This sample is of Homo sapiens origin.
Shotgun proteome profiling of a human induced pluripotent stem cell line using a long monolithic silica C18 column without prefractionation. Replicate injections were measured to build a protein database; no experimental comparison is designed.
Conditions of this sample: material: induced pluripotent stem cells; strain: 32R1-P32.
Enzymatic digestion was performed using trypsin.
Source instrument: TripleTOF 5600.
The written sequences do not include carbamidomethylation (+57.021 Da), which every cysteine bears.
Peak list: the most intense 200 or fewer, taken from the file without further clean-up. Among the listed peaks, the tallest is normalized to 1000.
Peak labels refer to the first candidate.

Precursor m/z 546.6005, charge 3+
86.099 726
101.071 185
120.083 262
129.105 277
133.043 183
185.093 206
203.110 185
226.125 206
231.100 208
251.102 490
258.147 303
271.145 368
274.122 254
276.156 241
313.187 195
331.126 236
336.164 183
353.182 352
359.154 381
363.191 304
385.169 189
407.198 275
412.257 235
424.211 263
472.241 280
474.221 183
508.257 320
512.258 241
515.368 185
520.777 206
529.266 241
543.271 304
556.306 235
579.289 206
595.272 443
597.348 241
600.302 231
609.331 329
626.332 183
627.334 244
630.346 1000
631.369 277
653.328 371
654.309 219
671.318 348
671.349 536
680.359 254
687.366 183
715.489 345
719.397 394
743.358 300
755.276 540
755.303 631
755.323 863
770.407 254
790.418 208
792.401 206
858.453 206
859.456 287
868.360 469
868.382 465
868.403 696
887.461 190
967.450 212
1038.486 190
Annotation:
276.156 → y2
407.198 → y3
595.272 → y5
755.303 → y6
868.382 → y7
967.450 → y8
1038.486 → y9
231.100 → b2
359.154 → b3
472.241 → b4
600.302 → b5
671.349 → b6
770.407 → b7
258.147 → y2-H2O
653.328 → b6-H2O
654.309 → b6-NH3
313.187 → internal LQA
412.257 → internal LQAV
86.099 → immonium L/I
101.071 → immonium Q
133.043 → immonium C(cam)
Sequences that fit: {"TEQLQAVLCSTMEK": "high"}
PTMs: only the fixed ones; Molecular formula: C67H116N18O25S2; Monoisotopic mass: 1636.7800 Da; Matched intensity: 33%; Precursor neutral mass: 1636.780 Da